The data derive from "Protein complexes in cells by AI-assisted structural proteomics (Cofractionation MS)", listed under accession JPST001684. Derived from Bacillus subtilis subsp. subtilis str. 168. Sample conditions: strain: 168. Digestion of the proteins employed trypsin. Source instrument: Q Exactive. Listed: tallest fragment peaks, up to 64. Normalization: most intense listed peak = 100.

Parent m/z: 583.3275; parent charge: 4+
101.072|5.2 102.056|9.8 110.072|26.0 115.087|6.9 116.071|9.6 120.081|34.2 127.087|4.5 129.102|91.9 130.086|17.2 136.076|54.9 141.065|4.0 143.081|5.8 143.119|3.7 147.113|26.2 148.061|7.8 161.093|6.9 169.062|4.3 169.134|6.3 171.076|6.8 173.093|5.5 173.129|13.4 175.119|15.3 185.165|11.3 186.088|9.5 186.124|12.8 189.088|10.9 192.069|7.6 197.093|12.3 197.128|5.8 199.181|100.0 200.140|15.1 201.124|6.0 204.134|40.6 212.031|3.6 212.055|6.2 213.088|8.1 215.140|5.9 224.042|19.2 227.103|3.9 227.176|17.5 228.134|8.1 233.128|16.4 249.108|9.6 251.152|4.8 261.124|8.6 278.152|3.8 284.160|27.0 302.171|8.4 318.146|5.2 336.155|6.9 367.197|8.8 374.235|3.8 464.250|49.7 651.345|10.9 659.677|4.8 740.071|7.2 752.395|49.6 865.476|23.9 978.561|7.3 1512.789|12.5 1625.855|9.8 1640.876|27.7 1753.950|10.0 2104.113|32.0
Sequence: LIFGRGEVERLPEELKPYGK, 0.90
Calculated mass: 2329.2794 Da | Precursor mass error: +0.6 ppm | Matched intensity: 50% | Bonds covered: 6 of 19 | Taxon: Bacillus subtilis | Neutral mass: 2329.281 Da | Order not shown by the fragments: F3-E14, L15-K16
Labelled peaks:
- 102.06: imm. E
- 120.08: imm. F
- 129.10: y1-18
- 130.09: y1-17
- 136.08: imm. Y
- 147.11: y1
- 186.12: y2-18
- 199.18: a2
- 204.13: y2
- 227.18: b2
- 318.15: int. PYG
- 367.20: y3
- 464.25: y4
- 1625.86: b14
- 2104.11: y18